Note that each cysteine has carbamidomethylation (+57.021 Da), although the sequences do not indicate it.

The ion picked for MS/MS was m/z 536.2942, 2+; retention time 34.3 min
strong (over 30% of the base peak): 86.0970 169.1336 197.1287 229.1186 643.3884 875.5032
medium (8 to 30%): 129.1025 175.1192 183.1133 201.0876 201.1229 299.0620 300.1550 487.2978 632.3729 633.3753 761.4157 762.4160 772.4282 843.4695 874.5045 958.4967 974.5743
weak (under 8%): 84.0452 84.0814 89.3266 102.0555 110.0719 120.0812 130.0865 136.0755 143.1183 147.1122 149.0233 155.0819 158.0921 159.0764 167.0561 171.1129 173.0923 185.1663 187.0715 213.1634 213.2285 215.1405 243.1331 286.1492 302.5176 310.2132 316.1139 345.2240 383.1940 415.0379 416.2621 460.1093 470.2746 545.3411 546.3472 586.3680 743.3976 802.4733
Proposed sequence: IDAEGVALQR
Probability correct: 85%
Competing matches: LDAEGVALQR (confidence 10%)
Chemical formula: C45H78N14O16 | Theoretical neutral mass: 1070.5720 Da | Matched intensity: 47% | Measured neutral mass: 1070.574 Da | Order not fixed by the main ion series: L8-Q9
Peak annotations under the best match:
m/z 84.0452: imm(E-H2O)
m/z 86.0970: imm(L/I)
m/z 102.0555: imm(E)
m/z 143.1183: int VA-CO
m/z 158.0921: y1-NH3
m/z 159.0764: int DA-CO
m/z 171.1129: int VA
m/z 173.0923: int AE-CO
m/z 175.1192: y1
m/z 187.0715: int DA
m/z 201.0876: int AE
m/z 201.1229: a2
m/z 229.1186: b2
m/z 286.1492: y2-NH3
m/z 300.1550: b3
m/z 316.1139: int DAE
m/z 416.2621: y3
m/z 470.2746: y4-NH3
m/z 487.2978: y4
m/z 586.3680: y5
m/z 643.3884: y6
m/z 772.4282: y7
m/z 843.4695: y8
m/z 958.4967: y9

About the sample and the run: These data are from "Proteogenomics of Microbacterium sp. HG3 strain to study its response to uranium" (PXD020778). Source species: Microbacterium sp. Conditions of this sample: strain: HG3. The protease used was trypsin. Measurements were performed with Q Exactive HF as the instrument.